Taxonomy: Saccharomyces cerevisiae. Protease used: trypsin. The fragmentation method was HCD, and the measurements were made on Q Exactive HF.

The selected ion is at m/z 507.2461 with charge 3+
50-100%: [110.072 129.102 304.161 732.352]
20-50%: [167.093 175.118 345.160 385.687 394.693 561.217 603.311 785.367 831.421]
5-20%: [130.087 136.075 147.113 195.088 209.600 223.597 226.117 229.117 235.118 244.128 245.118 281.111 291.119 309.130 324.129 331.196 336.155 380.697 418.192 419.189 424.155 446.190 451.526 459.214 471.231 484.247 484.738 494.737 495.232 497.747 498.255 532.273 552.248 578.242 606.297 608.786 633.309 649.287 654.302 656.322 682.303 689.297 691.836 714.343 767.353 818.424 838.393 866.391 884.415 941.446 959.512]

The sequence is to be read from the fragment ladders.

Since the precursor at m/z 507.2461 has charge 3+, its neutral mass is 1518.716 Da.

Take water plus a proton (19.018) as the start and read the y series from the C-terminus:
y1 175.118: +156.100 = R
y2 304.161: +129.043 = E
y3 419.189: +115.028 = D
y4 532.273: +113.084 = L/I
y5 603.311: +71.038 = A
y6 732.352: +129.041 = E
y7 831.421: +99.069 = V
y8 959.512: +128.091 = K
From: last y ion; to: whole peptide (MH+); difference: 560.21 = a gap (residues unknown)

b series (read from the N-terminus; start 1.007, a proton):
b2 195.088: +194.081 = maybe G + H; order not shown
b3 309.130: +114.042 = N
b4 446.190: +137.060 = H
b5 561.217: +115.027 = D

Reading, N- to C-terminus: [gap 194.081]NHDKVEALDER (unresolved stretches are given as masses). Any L could be I.

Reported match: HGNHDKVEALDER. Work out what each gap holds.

HG accounts for the 194.081 gap (calc. 194.080).
Peptide mass: 1518.718 Da (calculated).

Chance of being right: 0.99
Fragment ions: 304.16 (y2), 110.07 (immonium H), 732.35 (y6), 831.42 (y7), 603.31 (y5), 345.16 (b6²⁺), 561.22 (b5), 175.12 (y1), 394.69 (b7²⁺), 167.09 (a2), 385.69 (b7-H2O²⁺), 281.11 (b5²⁺), 195.09 (b2), 309.13 (b3), 459.21 (b8²⁺), 532.27 (y4), 714.34 (y6-H2O), 959.51 (y8), 446.19 (b4), 691.84 (y12²⁺), 291.12 (b3-H2O), 419.19 (y3), 494.74 (b9²⁺), 336.16 (b6-H2O²⁺), 608.79 (b11²⁺), 424.16 (int. GNHD), 495.23 (int. NHDK), 418.19 (a4), 229.12 (int. VE), 223.60 (b4²⁺), 606.30 (y10²⁺), 244.13 (int. DK)